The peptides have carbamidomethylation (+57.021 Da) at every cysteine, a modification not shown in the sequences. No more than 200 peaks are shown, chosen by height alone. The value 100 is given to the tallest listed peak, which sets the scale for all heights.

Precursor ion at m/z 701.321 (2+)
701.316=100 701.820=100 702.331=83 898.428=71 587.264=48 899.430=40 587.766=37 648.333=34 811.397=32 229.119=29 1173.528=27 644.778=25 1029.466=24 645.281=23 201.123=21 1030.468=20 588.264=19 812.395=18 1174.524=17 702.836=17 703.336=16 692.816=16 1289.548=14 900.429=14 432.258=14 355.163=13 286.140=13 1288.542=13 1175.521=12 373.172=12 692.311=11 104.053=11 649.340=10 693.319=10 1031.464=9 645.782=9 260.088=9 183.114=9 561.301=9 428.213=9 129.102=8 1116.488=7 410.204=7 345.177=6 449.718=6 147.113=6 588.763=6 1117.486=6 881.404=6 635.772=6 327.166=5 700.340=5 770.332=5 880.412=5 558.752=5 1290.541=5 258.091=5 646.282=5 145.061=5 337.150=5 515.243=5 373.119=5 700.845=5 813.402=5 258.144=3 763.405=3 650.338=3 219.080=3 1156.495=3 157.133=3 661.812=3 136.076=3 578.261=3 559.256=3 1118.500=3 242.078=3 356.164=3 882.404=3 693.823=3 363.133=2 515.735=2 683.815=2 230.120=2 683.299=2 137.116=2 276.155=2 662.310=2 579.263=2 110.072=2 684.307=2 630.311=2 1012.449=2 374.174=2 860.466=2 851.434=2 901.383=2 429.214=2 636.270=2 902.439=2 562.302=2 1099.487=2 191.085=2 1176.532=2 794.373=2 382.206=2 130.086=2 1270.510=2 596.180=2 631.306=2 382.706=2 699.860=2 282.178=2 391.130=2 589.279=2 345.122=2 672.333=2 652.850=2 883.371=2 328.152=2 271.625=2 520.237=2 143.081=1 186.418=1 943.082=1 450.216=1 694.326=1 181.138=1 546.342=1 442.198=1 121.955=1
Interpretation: LDGSMSYSEREK [firm]
Modifications: none; Formula: C57H92N16O23S; Backbone bonds with an ion: 11 of 11; Protein's organism: Homo sapiens; Precursor neutral mass: 1400.627 Da; Stretches of unproven order: none
Fragment ions: precursor++ at 701.316; precursor++ iso1 at 701.820; y7 at 898.428; y10++ at 587.264; y7 iso1 at 899.430; y10++ iso1 at 587.766; y5 at 648.333; y6 at 811.397; b2 at 229.119; y10 at 1173.528; y11++ at 644.778; y8 at 1029.466; y11++ iso1 at 645.281; a2 at 201.123; y8 iso1 at 1030.468; y10++ iso2 at 588.264; y6 iso1 at 812.395; y10 iso1 at 1174.524; precursor-H2O++ iso1 at 692.816; y11 iso1 at 1289.548; y7 iso2 at 900.429; y3 at 432.258; b4-H2O at 355.163; b3 at 286.140; y11 at 1288.542; y10 iso2 at 1175.521; b4 at 373.172; precursor-H2O++ at 692.311; imm. M at 104.053; y5 iso1 at 649.340; precursor-H2O++ iso2 at 693.319; y8 iso2 at 1031.464; y11++ iso2 at 645.782; internal-DGS at 260.088; y4 at 561.301; y1-H2O at 129.102; a4 at 345.177; y7++ at 449.718; y1 at 147.113; y10++ iso3 at 588.763; y7-NH3 at 881.404; y11-H2O++ at 635.772; y7-H2O at 880.412; y9++ at 558.752; y11 iso2 at 1290.541; y11++ iso3 at 646.282; internal-GS at 145.061; y8++ at 515.243; y6 iso2 at 813.402; a3 at 258.144; y5 iso2 at 650.338; internal-SM at 219.080; y10-NH3 at 1156.495; imm. Y at 136.076; y10-H2O++ at 578.261; y9++ iso1 at 559.256; internal-DGS-H2O at 242.078; b4-H2O iso1 at 356.164; y7-NH3 iso1 at 882.404; precursor-H2O++ iso3 at 693.823; internal-GSMS at 363.133; b2 iso1 at 230.120; y2 at 276.155; y8-NH3 at 1012.449; b4 iso1 at 374.174; y11-H2O++ iso1 at 636.270; y4 iso1 at 562.302; internal-SM-CO at 191.085; y10 iso3 at 1176.532; y6-NH3 at 794.373; y1-NH3 at 130.086; y5-NH3 at 631.306; internal-DGSM at 391.130; y7++ iso1 at 450.216

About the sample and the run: Sample origin: Homo sapiens. Conditions of this sample: extract: whole proteome; method: triplex SILAC (light/medium/heavy), basic reversed-phase fractionation, Q Exactive; silac mix: light DMSO, medium lenalidomide 1 uM, heavy lenalidomide 10 uM; fraction: 11. The proteins had been digested by trypsin. For these spectra the fragmentation method was HCD.